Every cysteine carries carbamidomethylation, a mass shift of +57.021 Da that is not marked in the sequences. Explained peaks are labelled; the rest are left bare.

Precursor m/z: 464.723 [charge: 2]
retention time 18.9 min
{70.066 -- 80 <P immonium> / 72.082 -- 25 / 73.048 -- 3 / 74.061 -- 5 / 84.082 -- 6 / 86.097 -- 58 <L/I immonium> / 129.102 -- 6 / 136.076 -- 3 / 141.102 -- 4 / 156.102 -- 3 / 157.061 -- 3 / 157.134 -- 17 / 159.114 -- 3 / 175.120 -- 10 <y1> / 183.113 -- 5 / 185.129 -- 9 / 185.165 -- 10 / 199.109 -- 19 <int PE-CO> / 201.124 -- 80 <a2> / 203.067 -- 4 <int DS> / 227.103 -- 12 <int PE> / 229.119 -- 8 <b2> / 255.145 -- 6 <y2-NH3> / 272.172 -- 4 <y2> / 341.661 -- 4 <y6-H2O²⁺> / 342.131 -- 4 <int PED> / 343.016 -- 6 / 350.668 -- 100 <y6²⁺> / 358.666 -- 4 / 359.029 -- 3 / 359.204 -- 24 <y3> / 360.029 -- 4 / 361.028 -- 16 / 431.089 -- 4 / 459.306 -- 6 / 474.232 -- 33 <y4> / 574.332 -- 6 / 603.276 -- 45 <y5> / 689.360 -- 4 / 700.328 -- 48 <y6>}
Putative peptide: DLPEDSPR - confident, 99%
Calculated mass: 927.4298 Da | Intensity explained: 78% | Bond coverage: 6 of 7 | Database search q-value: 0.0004 | Protein's organism: Gibberella zeae | Neutral mass: 927.431 Da | Order taken from the database: D1-L2

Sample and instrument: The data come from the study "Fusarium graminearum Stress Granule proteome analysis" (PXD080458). Source species: Fusarium graminearum. Recorded for this sample: extract: stress granule-enriched fraction. Cleaved with trypsin. Instrument for these spectra: Q Exactive.